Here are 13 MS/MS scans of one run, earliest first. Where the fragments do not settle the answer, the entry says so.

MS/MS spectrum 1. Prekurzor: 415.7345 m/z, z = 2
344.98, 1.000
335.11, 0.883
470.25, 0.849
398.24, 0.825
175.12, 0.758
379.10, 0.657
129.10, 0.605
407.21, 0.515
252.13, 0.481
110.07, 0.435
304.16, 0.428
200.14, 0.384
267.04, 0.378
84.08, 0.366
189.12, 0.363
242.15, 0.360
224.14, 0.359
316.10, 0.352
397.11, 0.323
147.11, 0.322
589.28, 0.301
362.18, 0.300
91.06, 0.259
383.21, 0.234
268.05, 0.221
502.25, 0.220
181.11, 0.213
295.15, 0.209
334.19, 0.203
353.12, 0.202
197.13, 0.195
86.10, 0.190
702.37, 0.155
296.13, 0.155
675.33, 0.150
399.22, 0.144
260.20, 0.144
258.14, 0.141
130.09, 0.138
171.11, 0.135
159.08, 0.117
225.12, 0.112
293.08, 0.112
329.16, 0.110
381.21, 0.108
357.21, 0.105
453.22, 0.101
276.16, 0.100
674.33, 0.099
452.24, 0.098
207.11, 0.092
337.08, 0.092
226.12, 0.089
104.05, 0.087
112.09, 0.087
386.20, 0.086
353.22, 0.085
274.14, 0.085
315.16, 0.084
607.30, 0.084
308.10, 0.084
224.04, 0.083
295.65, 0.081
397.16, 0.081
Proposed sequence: KLSPEEK
How sure: fairly high, 90%
Monoisotopic mass: 829.4545 Da
Peak annotations:
mz,ion
84.08,imm. K-NH3
86.10,imm. L/I
129.10,y1-H2O
130.09,y1-NH3
147.11,y1
258.14,y2-H2O
276.16,y2
502.25,y4
589.28,y5
702.37,y6

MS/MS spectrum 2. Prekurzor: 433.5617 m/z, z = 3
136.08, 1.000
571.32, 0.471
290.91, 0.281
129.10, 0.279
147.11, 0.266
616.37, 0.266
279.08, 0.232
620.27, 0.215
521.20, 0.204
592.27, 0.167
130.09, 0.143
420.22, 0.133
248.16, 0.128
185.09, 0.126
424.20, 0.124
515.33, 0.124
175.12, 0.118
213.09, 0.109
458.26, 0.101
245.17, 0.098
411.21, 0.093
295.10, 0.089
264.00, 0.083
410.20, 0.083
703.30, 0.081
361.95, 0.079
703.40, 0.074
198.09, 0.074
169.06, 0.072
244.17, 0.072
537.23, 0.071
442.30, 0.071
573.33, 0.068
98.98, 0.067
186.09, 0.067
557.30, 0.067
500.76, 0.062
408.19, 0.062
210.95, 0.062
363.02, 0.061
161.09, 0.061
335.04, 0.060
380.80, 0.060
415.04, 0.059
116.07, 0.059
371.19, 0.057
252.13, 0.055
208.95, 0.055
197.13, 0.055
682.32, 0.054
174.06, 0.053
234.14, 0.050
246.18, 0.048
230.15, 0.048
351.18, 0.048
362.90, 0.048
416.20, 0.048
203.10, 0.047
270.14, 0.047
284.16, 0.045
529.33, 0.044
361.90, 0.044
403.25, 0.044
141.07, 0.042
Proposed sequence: GQLNDGQKPVDK
How sure: fairly high, 90%
Monoisotopic mass: 1297.6626 Da
Peak annotations:
mz,ion
129.10,y1-H2O
130.09,y1-NH3
147.11,y1
169.06,b2-NH3
186.09,b2
458.26,y4
500.76,y9²⁺
557.30,y10²⁺

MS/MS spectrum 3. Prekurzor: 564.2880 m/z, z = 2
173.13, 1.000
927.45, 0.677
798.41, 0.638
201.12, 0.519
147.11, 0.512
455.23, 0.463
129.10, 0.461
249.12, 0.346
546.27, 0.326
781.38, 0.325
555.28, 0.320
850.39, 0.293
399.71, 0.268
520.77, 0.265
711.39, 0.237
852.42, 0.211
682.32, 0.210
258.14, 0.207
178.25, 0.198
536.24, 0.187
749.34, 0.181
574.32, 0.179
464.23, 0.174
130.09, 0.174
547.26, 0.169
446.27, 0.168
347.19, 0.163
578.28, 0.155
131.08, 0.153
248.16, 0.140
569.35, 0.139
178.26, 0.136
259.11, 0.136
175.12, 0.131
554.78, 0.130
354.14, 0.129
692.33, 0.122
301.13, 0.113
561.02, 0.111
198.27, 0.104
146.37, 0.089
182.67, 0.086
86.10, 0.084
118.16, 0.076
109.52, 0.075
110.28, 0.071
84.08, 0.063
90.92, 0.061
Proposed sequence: SLESHQVAEK
How sure: high, 99%
Monoisotopic mass: 1126.5619 Da
Peak annotations:
mz,ion
84.08,imm. K-NH3
86.10,imm. L/I
129.10,y1-H2O
130.09,y1-NH3
147.11,y1
173.13,a2
201.12,b2
258.14,y2-H2O
347.19,y3
354.14,int. ESH
399.71,y7²⁺
455.23,y8-H2O²⁺
464.23,y8²⁺
520.77,y9²⁺
536.24,b5-H2O
555.28,parent-H2O²⁺
574.32,y5
682.32,b6
711.39,y6
781.38,b7
798.41,y7
852.42,b8
927.45,y8

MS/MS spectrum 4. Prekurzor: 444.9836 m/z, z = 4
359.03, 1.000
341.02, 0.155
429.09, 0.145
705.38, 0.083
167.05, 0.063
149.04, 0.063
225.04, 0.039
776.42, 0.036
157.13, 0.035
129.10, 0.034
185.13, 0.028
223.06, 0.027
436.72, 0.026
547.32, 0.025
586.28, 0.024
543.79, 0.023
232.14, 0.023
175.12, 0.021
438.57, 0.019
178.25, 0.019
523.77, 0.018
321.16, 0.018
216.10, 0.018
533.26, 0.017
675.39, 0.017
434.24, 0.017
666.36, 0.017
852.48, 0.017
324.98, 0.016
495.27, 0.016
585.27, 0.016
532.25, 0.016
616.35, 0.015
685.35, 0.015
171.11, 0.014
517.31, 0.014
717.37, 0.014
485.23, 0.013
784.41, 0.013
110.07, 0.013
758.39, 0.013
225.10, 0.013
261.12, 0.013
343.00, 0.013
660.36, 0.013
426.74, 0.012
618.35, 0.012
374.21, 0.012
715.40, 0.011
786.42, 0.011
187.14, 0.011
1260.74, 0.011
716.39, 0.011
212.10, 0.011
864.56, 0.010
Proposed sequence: GTAAFKDPHHVEIAQR
How sure: fairly high, 90%
Monoisotopic mass: 1775.9067 Da
Peak annotations:
mz,ion
110.07,imm. H
175.12,y1
212.10,b3-H2O
374.21,y3
426.74,y7²⁺
495.27,y8²⁺
543.79,y9²⁺
616.35,y5
715.40,y6
852.48,y7

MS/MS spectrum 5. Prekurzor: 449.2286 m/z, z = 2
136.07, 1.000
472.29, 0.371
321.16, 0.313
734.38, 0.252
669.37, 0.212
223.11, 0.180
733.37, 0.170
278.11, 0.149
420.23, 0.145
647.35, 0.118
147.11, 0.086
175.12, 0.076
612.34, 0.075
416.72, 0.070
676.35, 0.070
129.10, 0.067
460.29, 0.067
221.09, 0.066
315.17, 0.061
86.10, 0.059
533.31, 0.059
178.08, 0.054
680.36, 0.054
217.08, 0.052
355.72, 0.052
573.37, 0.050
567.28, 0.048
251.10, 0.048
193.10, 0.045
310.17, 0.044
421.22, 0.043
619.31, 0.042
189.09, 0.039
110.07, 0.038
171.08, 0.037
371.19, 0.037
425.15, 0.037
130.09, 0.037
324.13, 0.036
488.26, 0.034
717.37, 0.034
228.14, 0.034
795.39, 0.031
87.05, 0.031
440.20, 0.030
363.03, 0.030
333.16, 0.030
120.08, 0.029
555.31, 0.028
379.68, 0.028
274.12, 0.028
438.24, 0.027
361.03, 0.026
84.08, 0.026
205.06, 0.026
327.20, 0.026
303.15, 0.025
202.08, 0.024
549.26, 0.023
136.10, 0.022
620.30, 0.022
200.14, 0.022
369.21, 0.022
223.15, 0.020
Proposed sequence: YSNLVC[+71.0371]K
How sure: fairly high, 90%
Peak annotations:
mz,ion
84.08,imm. K-NH3
86.10,imm. L/I
87.05,imm. N
129.10,y1-H2O
130.09,y1-NH3
136.07,imm. Y
147.11,y1
200.14,int. NL-CO
202.08,int. SN
223.11,a2
228.14,int. NL
251.10,b2
274.12,int. VC[+71.0371]
315.17,int. SNL
321.16,y2
327.20,int. NLV
420.23,y3
533.31,y4
647.35,y5
717.37,y6-NH3
734.38,y6

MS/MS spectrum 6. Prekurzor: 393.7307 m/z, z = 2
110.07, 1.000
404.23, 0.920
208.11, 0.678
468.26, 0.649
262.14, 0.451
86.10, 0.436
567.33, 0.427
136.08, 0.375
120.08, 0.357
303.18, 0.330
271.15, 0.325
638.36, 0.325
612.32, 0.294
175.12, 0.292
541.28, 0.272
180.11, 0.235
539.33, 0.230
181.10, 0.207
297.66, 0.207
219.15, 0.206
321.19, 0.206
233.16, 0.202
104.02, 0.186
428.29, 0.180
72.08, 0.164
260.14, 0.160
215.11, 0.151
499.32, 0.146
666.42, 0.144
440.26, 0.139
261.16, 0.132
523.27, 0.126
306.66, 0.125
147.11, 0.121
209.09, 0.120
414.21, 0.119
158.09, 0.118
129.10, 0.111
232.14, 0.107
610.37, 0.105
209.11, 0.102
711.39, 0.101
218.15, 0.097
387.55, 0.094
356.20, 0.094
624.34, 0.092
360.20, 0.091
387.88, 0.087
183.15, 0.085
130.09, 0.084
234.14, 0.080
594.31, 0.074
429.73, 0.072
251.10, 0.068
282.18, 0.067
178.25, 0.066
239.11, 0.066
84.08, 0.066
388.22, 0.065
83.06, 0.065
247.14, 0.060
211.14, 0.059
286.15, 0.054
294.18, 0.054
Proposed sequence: C[+71.0371]LAALPK
How sure: medium, 75%
Peak annotations:
mz,ion
84.08,imm. K-NH3
86.10,imm. L/I
129.10,y1-H2O
130.09,y1-NH3
147.11,y1
260.14,a2
428.29,y4
499.32,y5

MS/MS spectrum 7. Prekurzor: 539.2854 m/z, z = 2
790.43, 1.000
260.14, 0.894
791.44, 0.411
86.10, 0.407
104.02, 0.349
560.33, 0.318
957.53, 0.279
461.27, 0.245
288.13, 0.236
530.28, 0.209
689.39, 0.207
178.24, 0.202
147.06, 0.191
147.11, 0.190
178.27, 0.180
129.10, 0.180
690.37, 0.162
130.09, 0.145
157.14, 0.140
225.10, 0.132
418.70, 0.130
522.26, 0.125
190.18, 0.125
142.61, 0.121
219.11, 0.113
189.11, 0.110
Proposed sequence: C[+71.0371]LTEVSNLK
How sure: fairly high, 90%
Peak annotations:
mz,ion
86.10,imm. L/I
129.10,y1-H2O
130.09,y1-NH3
147.06,a1
147.11,y1
260.14,a2
288.13,b2
461.27,y4
530.28,parent-H2O²⁺
560.33,y5
689.39,y6
790.43,y7

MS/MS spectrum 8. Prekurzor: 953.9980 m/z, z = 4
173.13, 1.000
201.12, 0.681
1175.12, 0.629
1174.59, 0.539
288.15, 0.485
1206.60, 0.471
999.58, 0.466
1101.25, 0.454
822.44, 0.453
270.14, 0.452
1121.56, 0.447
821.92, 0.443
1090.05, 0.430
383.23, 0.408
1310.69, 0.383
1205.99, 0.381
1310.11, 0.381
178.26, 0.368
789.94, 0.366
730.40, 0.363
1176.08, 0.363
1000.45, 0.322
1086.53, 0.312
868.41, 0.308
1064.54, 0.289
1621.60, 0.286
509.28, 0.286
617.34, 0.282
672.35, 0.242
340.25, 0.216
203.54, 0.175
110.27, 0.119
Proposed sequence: SLSLIAAHSHITGLGLDENLQPRPTSEGM[+15.9949]VGQLQAR
How sure: low, 60%
Peak annotations:
mz,ion
173.13,a2
201.12,b2
270.14,b3-H2O
288.15,b3
383.23,b4-H2O
509.28,b10²⁺
821.92,y15²⁺
1086.53,y10-H2O
1121.56,y20²⁺
1174.59,y22-CH4SO²⁺
1206.60,y22²⁺

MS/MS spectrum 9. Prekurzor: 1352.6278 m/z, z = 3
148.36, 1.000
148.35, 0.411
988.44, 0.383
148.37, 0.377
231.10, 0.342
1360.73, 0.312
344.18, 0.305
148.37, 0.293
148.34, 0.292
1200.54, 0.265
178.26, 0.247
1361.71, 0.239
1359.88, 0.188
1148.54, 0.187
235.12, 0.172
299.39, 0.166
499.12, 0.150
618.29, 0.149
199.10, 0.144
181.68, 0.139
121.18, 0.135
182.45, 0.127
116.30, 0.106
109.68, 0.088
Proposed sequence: TEILPHVNDEVLPAEYELNQPEPEHC[+71.0371]PGPESDMAGK
How sure: low, 60%
Peak annotations:
mz,ion
231.10,b2
344.18,b3
988.44,y10
1148.54,b10
1360.73,b12

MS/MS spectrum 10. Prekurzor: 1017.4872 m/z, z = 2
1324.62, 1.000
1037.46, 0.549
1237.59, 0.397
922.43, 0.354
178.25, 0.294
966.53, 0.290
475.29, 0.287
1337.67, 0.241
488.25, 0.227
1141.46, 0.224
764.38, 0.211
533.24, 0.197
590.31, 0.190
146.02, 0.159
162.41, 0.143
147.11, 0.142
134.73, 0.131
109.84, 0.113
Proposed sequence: FSTNFISSIDGTSSDINTK
How sure: fairly high, 90%
Monoisotopic mass: 2032.9589 Da
Peak annotations:
mz,ion
147.11,y1
475.29,y4
590.31,y5
764.38,y7
922.43,y9
1037.46,y10
1237.59,y12
1324.62,y13

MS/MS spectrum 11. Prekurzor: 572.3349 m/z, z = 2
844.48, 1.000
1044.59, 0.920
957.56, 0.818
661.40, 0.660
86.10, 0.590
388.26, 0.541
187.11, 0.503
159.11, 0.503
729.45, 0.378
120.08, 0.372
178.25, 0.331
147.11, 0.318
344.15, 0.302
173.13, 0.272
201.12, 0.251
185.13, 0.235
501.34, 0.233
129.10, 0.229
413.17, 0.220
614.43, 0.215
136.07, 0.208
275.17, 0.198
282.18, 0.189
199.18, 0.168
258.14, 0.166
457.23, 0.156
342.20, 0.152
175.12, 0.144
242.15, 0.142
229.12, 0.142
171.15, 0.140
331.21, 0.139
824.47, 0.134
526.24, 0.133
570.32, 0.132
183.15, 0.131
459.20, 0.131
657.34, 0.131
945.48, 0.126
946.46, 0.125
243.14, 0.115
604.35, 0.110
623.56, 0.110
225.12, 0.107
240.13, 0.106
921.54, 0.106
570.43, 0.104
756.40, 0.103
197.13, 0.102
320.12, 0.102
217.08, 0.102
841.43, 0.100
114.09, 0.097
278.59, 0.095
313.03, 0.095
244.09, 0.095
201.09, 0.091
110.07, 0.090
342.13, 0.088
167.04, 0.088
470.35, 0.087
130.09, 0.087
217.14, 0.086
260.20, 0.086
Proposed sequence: VSLDDLILQK
How sure: high, 99%
Monoisotopic mass: 1142.6547 Da
Peak annotations:
mz,ion
86.10,imm. L/I
129.10,y1-H2O
130.09,y1-NH3
147.11,y1
159.11,a2
173.13,int. SL-CO
187.11,b2
201.12,int. SL
229.12,int. LD
242.15,int. LQ
258.14,y2-NH3
275.17,y2
282.18,b3-H2O
342.20,int. DLI
344.15,int. LDD
388.26,y3
501.34,y4
614.43,y5
729.45,y6
756.40,b7
844.48,y7
957.56,y8
1044.59,y9

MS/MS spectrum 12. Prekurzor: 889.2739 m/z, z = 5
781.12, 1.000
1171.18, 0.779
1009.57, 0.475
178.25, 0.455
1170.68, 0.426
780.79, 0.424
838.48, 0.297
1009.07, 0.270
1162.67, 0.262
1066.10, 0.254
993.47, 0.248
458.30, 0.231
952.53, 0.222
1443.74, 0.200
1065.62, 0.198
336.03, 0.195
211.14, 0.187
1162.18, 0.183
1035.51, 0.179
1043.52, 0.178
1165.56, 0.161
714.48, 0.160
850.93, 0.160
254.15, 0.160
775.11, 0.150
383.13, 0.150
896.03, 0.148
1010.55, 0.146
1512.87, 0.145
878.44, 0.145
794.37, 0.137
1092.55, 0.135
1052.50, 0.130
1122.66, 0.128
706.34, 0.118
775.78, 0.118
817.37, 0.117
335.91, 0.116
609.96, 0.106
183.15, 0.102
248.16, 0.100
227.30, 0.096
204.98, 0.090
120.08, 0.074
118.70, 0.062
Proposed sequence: ASLTC[+71.0371]TSTTEAEIHAISESVPLLNNLSYLIQELDKKPITK
How sure: low, 60%
Peak annotations:
mz,ion
248.16,y2
254.15,b3-H2O
458.30,y4
714.48,y6
780.79,y20³⁺
781.12,y20³⁺ 13C
794.37,b15²⁺
838.48,y14²⁺
952.53,y25³⁺
993.47,b19-H2O²⁺
1009.07,y17²⁺
1009.57,y17²⁺ 13C
1065.62,y18²⁺
1162.18,y20-NH3²⁺
1170.68,y20²⁺
1171.18,y20²⁺ 13C

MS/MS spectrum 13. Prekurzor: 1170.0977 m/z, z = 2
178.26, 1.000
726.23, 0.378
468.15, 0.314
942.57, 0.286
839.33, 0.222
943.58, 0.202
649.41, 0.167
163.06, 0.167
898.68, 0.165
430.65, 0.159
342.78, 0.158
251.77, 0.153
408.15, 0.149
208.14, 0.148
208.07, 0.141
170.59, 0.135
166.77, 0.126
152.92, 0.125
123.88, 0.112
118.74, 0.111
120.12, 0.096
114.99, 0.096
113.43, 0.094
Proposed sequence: [+42.0106]-M[+15.9949]DYEEILFGLQPILNASSIK
How sure: low, 60%
Peak annotations:
mz,ion
468.15,b3
726.23,b5
942.57,y9

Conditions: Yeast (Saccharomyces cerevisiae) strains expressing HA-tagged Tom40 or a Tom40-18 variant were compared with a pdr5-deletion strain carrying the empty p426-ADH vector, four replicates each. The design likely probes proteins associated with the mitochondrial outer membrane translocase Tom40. Sample conditions: organism: Saccharomyces cerevisiae. Proteolysis was carried out with trypsin. Fragmented using HCD.